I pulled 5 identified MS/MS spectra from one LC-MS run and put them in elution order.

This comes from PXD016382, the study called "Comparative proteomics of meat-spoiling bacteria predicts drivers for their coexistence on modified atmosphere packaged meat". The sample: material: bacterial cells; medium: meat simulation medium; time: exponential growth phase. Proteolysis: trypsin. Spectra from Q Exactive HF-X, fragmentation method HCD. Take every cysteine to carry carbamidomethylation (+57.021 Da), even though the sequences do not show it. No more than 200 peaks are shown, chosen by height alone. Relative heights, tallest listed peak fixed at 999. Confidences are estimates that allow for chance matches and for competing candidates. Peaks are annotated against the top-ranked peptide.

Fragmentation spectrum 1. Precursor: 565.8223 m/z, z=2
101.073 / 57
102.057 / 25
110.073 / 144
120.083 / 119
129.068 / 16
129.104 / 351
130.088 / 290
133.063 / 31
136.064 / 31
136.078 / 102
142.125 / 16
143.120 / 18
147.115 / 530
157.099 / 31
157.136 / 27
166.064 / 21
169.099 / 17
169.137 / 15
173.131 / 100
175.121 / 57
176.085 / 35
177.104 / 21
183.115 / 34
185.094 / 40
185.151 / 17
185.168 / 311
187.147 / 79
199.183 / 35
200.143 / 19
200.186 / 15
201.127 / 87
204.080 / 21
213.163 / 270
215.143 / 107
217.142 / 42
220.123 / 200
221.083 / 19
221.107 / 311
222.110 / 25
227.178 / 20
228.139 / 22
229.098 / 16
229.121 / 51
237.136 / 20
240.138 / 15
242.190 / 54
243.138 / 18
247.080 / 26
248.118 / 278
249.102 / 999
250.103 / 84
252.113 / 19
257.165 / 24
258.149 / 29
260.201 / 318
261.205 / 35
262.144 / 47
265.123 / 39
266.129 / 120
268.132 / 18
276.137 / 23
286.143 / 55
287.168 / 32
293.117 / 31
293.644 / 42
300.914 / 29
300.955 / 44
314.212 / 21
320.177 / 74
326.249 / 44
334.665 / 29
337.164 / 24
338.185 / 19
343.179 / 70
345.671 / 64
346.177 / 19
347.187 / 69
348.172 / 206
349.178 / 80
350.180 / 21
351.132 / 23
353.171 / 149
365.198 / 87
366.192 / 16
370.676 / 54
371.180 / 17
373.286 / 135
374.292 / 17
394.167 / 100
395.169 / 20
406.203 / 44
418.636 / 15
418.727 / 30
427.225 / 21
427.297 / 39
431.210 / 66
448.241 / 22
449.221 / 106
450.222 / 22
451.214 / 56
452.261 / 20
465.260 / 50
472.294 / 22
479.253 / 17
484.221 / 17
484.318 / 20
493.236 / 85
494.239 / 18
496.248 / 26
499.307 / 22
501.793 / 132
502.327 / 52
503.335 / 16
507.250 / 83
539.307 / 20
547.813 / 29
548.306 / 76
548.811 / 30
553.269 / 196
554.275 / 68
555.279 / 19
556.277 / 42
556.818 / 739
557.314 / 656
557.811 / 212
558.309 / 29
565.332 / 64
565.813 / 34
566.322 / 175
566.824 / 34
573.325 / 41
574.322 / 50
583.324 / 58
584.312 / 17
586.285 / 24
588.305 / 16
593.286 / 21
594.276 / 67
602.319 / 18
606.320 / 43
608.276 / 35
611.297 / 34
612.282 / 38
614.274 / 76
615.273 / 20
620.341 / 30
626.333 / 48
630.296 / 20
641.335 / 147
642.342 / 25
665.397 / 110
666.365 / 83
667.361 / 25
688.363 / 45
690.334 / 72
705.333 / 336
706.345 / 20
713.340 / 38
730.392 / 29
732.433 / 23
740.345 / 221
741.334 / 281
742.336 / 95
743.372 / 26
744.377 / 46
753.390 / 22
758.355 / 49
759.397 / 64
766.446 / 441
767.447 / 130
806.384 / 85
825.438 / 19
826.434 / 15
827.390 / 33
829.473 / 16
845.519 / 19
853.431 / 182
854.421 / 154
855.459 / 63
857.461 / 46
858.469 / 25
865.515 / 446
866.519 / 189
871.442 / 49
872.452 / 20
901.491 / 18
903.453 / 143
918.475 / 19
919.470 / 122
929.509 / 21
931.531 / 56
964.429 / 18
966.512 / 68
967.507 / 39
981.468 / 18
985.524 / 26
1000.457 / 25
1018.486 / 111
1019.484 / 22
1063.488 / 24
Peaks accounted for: 147.115 [y1 +K], 260.201 [y2 +L], 373.286 [y3 +I], 502.327 [y4 +E], 665.397 [y5 +Y], 766.446 [y6 +T], 865.515 [y7 +V], 501.793 [y8^2 +H], 266.129 [b2 +QH], 365.198 [b3 +V], 758.355 [b6 +TYE], 871.442 [b7 +I], 129.104 [y1-H2O], 130.088 [y1-NH3], 242.190 [y2-H2O], 484.318 [y4-H2O], 248.118 [b2-H2O], 249.102 [b2-NH3], 347.187 [b3-H2O], 348.172 [b3-NH3], 448.241 [b4-H2O], 449.221 [b4-NH3], 611.297 [b5-H2O], 612.282 [b5-NH3], 740.345 [b6-H2O], 741.334 [b6-NH3], 370.676 [b6-H2O^2], 853.431 [b7-H2O], 854.421 [b7-NH3], 966.512 [b8-H2O], 101.073 [a1], 556.818 [precursor-H2O^2], 173.131 [int VT-CO], 183.115 [int VT-H2O], 199.183 [int IL-CO], 201.127 [int VT], 215.143 [int EI-CO], 227.178 [int IL], 237.136 [int HV], 243.138 [int EI], 265.123 [int TY], 293.117 [int YE], 320.177 [int HVT-H2O], 338.185 [int HVT], 394.167 [int TYE], 406.203 [int YEI], 493.236 [int VTYE], 507.250 [int TYEI], 102.057 [Imm-E], 110.073 [Imm-H], 136.078 [Imm-Y], 250.103 [b2-NH3+i], 261.205 [y2+i], 371.180 [b6-H2O^2+i], 374.292 [y3+i], 395.169 [int TYE+i], 450.222 [b4-NH3+i], 494.239 [int VTYE+i], 503.335 [y4+i], 557.314 [precursor-H2O^2+i], 557.811 [precursor-H2O^2+2i], 558.309 [precursor-H2O^2+3i], 742.336 [b6-NH3+i], 767.447 [y6+i], 866.519 [y7+i], 872.452 [b7+i]
Rank 1: QHVTYEILK 0.99
Apparently also in the isolation window: AQHNYVNNSLGFSDK (3+), giving 262.144 [y2], 337.164 [b3], 349.178 [y3], 451.214 [b4], 496.248 [y4], 553.269 [y5], 614.274 [b5], 753.390 [y7], 827.390 [b7]

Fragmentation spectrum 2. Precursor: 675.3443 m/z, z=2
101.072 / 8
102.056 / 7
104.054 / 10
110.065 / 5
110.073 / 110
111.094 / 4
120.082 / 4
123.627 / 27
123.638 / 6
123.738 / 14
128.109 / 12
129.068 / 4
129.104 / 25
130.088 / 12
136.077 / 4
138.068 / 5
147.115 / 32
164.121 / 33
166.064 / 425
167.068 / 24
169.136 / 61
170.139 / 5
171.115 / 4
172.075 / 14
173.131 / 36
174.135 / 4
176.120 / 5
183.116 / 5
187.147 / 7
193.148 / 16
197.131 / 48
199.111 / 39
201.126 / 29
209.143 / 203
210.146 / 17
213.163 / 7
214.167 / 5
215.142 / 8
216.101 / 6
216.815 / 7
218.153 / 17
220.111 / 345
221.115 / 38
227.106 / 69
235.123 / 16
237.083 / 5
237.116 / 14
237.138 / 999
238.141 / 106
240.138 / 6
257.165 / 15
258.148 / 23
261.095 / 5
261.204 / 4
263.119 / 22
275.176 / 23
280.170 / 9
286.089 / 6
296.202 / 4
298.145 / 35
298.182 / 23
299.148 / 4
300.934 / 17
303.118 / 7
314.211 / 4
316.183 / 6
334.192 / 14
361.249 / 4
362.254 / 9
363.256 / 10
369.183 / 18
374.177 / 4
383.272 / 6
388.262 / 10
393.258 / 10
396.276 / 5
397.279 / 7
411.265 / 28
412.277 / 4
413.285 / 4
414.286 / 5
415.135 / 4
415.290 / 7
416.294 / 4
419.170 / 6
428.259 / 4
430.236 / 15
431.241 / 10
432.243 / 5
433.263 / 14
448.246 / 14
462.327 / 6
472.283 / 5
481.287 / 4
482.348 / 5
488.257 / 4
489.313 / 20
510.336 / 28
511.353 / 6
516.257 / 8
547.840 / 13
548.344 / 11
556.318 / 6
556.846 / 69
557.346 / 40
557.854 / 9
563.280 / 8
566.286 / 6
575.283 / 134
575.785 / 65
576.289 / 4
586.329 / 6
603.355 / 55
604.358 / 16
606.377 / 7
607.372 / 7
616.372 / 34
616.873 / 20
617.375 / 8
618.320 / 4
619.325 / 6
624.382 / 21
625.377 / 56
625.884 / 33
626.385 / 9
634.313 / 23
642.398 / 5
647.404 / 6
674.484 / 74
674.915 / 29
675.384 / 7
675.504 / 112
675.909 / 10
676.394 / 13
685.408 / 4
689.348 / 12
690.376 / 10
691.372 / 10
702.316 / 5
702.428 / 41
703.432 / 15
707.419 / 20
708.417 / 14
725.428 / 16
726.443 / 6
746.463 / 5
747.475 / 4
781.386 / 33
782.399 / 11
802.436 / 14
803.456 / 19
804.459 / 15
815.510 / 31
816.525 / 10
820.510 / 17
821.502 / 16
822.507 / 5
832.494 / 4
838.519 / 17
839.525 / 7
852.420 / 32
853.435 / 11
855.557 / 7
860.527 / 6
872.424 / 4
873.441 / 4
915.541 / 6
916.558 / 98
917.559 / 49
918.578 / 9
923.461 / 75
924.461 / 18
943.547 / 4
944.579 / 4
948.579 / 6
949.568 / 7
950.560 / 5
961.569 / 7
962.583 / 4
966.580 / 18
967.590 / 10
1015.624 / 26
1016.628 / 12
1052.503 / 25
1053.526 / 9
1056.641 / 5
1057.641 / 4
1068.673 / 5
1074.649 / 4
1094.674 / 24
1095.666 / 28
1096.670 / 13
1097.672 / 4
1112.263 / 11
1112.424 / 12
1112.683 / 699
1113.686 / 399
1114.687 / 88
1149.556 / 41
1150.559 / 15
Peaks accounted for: 147.115 [y1 +K], 218.153 [y2 +A], 448.246 [y4 +TE], 563.280 [y5 +D], 634.313 [y6 +A], 781.386 [y7 +F], 852.420 [y8 +A], 923.461 [y9 +A], 1052.503 [y10 +E], 1149.556 [y11 +P], 575.283 [y11^2], 201.126 [b2 +VT], 298.182 [b3 +P], 129.104 [y1-H2O], 130.088 [y1-NH3], 430.236 [y4-H2O], 183.116 [b2-H2O], 280.170 [b3-H2O], 173.131 [a2], 102.056 [Imm-E], 120.082 [Imm-F], 174.135 [a2+i], 575.785 [y11^2+i], 576.289 [y11^2+2i], 924.461 [y9+i], 1150.559 [y11+i]
Rank 1: VTPEAAFADTEAK 0.90

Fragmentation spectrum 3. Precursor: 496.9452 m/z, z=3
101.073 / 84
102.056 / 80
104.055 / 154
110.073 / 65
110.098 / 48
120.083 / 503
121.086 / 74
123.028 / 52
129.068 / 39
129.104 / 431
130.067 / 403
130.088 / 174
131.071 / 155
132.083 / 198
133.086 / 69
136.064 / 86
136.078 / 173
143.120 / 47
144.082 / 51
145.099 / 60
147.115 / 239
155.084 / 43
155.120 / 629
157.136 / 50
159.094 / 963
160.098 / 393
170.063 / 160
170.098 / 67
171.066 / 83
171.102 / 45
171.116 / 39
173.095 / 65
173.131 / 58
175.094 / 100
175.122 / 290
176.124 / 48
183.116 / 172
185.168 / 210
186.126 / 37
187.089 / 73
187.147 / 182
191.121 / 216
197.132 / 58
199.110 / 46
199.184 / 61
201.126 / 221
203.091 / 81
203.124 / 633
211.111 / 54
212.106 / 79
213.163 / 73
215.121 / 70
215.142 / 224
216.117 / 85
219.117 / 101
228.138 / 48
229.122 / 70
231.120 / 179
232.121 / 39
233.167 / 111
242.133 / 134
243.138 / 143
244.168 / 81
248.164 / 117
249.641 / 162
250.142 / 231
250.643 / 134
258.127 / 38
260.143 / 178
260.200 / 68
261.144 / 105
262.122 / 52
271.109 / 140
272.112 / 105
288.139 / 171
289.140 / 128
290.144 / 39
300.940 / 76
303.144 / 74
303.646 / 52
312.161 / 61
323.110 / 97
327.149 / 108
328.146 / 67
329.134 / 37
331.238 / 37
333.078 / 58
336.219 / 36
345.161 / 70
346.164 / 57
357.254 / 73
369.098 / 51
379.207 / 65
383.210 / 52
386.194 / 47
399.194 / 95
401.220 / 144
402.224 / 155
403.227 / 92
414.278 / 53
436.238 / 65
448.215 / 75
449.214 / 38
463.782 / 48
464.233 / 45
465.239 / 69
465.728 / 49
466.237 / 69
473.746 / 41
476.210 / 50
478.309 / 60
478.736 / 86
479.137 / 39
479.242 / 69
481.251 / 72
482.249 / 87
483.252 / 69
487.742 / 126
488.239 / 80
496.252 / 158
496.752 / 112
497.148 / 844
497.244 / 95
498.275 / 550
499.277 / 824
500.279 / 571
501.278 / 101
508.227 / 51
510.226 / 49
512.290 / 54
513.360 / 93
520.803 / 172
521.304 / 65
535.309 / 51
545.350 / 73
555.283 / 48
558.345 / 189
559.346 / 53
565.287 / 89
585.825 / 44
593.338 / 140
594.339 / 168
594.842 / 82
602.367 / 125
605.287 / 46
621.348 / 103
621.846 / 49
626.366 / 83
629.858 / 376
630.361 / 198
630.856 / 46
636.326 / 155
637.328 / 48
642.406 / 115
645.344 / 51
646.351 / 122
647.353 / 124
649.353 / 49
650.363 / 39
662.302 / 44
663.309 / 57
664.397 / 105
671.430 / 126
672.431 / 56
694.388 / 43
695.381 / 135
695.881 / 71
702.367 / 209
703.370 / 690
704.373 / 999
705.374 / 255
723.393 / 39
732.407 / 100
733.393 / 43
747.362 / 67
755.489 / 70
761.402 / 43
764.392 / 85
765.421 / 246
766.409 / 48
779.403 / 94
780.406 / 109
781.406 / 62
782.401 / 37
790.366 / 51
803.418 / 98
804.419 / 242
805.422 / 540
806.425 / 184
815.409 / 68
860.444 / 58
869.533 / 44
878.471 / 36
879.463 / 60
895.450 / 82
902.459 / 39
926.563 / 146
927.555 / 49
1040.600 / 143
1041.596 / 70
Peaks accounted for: 147.115 [y1 +K], 260.200 [y2 +L], 357.254 [y3 +P], 513.360 [y4 +R], 642.406 [y5 +E], 755.489 [y6 +L], 869.533 [y7 +N], 926.563 [y8 +G], 463.782 [y8^2], 1040.600 [y9 +N], 520.803 [y9^2], 594.339 [y10^2 +F], 629.858 [y11^2 +A], 695.381 [y12^2 +M], 231.120 [b2 +VM], 129.104 [y1-H2O], 130.088 [y1-NH3], 512.290 [y9-NH3^2], 585.825 [y10-NH3^2], 621.348 [y11-NH3^2], 203.124 [a2], 102.056 [Imm-E], 104.055 [Imm-M], 120.083 [Imm-F], 121.086 [Imm-F+i], 232.121 [b2+i], 521.304 [y9^2+i], 594.842 [y10^2+i], 621.846 [y11-NH3^2+i], 630.361 [y11^2+i], 695.881 [y12^2+i], 1041.596 [y9+i]
Rank 1: VMAFNGNLERPLK 0.99

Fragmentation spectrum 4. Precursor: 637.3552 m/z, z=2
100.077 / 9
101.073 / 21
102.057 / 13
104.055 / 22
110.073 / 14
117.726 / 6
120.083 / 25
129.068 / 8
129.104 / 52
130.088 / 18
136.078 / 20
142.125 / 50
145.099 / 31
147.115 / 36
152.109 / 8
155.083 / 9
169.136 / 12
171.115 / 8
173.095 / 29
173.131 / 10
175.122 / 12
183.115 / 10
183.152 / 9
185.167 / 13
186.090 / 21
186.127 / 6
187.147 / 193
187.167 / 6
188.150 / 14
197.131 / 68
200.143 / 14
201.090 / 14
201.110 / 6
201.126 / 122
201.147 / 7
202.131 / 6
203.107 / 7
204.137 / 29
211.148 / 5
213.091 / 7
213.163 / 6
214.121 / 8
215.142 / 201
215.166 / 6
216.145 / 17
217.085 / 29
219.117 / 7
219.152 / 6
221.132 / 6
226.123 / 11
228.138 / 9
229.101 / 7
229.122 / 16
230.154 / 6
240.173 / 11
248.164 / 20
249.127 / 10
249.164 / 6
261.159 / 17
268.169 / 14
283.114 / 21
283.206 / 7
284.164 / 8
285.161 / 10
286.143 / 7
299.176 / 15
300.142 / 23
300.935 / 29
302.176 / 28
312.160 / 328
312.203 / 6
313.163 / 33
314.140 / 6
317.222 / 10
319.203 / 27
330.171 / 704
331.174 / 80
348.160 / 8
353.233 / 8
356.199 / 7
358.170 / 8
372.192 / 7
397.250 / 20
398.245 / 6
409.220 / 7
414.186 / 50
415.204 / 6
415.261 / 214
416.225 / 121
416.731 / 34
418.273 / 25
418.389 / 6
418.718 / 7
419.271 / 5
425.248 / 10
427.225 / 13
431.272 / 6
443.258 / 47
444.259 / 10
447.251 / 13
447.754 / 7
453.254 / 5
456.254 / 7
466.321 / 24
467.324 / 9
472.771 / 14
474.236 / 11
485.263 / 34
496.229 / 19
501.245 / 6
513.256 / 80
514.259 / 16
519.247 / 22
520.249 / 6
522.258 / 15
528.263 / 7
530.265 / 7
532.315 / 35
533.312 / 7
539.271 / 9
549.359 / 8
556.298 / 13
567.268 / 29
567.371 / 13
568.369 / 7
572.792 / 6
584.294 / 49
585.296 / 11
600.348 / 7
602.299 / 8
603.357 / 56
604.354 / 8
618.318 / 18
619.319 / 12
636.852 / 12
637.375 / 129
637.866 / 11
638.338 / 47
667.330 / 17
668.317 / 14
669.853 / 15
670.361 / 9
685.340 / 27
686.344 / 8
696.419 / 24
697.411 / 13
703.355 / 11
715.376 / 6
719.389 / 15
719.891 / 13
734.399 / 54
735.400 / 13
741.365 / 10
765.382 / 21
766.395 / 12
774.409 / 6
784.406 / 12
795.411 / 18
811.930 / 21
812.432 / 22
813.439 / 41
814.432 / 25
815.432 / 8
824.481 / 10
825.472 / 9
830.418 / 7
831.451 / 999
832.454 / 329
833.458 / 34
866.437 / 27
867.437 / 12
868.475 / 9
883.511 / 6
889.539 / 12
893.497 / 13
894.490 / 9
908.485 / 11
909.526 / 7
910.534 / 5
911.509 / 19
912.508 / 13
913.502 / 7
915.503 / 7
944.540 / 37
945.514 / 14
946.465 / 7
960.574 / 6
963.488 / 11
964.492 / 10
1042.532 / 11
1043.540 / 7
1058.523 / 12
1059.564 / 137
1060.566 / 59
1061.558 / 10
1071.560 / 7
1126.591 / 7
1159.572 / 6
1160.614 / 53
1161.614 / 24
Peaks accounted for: 147.115 [y1 +K], 248.164 [y2 +T], 319.203 [y3 +A], 418.273 [y4 +V], 532.315 [y5 +N], 603.357 [y6 +A], 734.399 [y7 +M], 831.451 [y8 +P], 416.225 [y8^2], 944.540 [y9 +I], 472.771 [y9^2], 1059.564 [y10 +D], 1160.614 [y11 +T], 215.142 [b2 +IT], 330.171 [b3 +D], 443.258 [b4 +I], 129.104 [y1-H2O], 130.088 [y1-NH3], 230.154 [y2-H2O], 813.439 [y8-H2O], 814.432 [y8-NH3], 1042.532 [y10-NH3], 197.131 [b2-H2O], 312.160 [b3-H2O], 425.248 [b4-H2O], 187.147 [a2], 415.261 [a4], 145.099 [int AT-CO], 155.083 [int AT-H2O], 171.115 [int VA], 173.095 [int AT], 183.152 [int IP-CO], 186.090 [int AN], 186.127 [int NV-CO], 201.126 [int DI-CO], 211.148 [int IP], 214.121 [int NV], 217.085 [int TD], 229.122 [int DI], 285.161 [int ANV], 300.142 [int PMA], 356.199 [int ANVA], 414.186 [int PMAN], 427.225 [int TDIP], 513.256 [int PMANV], 584.294 [int PMANVA], 104.055 [Imm-M], 188.150 [a2+i], 202.131 [int DI-CO+i], 216.145 [b2+i], 313.163 [b3-H2O+i], 331.174 [b3+i], 416.731 [y8^2+i], 444.259 [b4+i], 514.259 [int PMANV+i], 585.296 [int PMANVA+i], 735.400 [y7+i], 815.432 [y8-NH3+i], 832.454 [y8+i], 833.458 [y8+2i], 1043.540 [y10-NH3+i], 1060.566 [y10+i], 1161.614 [y11+i]
Rank 1: ITDIPMANVATK 0.99
Apparently also in the isolation window: RPVITEQSMTFVEENK (3+), giving 261.159 [y2], 353.233 [b3], 466.321 [b4], 519.247 [y4], 567.371 [b5], 618.318 [y5], 696.419 [b6], 866.437 [y7], 911.509 [b8]

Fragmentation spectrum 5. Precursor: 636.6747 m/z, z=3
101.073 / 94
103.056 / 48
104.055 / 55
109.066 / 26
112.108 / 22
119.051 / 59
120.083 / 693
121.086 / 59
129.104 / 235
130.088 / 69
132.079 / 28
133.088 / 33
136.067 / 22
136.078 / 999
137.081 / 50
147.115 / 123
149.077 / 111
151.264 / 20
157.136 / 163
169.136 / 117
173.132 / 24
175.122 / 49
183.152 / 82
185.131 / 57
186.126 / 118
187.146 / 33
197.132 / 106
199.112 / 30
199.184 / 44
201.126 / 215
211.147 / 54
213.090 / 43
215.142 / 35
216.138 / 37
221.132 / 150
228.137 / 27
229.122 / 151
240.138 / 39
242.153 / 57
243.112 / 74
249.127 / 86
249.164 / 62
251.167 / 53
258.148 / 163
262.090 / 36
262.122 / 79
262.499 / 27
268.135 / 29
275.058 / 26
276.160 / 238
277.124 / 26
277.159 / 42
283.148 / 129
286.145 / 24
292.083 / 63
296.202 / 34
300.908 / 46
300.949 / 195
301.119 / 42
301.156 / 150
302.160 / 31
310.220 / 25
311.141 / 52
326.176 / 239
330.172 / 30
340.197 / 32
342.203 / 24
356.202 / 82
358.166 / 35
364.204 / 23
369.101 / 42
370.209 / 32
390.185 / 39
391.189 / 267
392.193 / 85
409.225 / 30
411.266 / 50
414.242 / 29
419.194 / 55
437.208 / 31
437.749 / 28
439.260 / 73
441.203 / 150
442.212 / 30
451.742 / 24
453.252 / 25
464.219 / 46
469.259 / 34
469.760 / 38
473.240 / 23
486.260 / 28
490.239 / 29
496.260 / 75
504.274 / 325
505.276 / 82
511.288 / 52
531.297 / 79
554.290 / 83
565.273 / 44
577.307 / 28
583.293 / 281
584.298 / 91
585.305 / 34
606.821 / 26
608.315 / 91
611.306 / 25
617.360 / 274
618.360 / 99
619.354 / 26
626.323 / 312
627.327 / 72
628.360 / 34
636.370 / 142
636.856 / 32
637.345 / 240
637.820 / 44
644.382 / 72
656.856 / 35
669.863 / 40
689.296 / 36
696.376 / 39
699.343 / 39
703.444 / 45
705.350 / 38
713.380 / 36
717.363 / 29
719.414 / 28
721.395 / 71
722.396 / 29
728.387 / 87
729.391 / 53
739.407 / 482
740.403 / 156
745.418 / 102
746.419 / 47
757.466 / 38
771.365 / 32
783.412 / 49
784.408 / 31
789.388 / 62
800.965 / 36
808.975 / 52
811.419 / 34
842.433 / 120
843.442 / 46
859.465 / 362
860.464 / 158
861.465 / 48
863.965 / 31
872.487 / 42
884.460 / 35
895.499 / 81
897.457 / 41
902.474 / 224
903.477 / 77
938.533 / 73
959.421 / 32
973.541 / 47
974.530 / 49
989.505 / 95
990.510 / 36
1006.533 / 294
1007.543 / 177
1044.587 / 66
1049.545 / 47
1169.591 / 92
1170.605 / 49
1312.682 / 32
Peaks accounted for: 147.115 [y1 +K], 276.160 [y2 +E], 391.189 [y3 +D], 504.274 [y4 +L], 617.360 [y5 +L], 745.418 [y6 +Q], 859.465 [y7 +N], 1006.533 [y8 +F], 1169.591 [y9 +Y], 186.126 [b2 +GK], 301.156 [b3 +D], 626.323 [b6 +PLD], 739.407 [b7 +I], 370.209 [b7^2], 902.474 [b8 +Y], 451.742 [b8^2], 1049.545 [b9 +F], 129.104 [y1-H2O], 130.088 [y1-NH3], 258.148 [y2-H2O], 486.260 [y4-H2O], 728.387 [y6-NH3], 364.204 [y6-H2O^2], 842.433 [y7-NH3], 989.505 [y8-NH3], 283.148 [b3-H2O], 608.315 [b6-H2O], 721.395 [b7-H2O], 884.460 [b8-H2O], 183.152 [int PL-CO], 201.126 [int LD-CO], 211.147 [int PL], 213.090 [int DP], 229.122 [int LD], 242.153 [int QL], 243.112 [int NQ], 249.164 [int IY-CO], 262.122 [int FN], 277.159 [int IY], 311.141 [int YF], 326.176 [int DPL], 358.166 [int LDE], 390.185 [int FNQ], 439.260 [int PLDI], 441.203 [int DPLD], 505.276 [int LDIY], 101.073 [Imm-Q], 120.083 [Imm-F], 136.078 [Imm-Y], 121.086 [Imm-F+i], 137.081 [Imm-Y+i], 302.160 [b3+i], 392.193 [y3+i], 618.360 [y5+i], 627.327 [b6+i], 722.396 [b7-H2O+i], 729.391 [y6-NH3+i], 746.419 [y6+i], 843.442 [y7-NH3+i], 860.464 [y7+i], 861.465 [y7+2i], 903.477 [b8+i], 990.510 [y8-NH3+i], 1007.543 [y8+i]
Rank 1: GKDPLDIYFNQLLDEK 0.99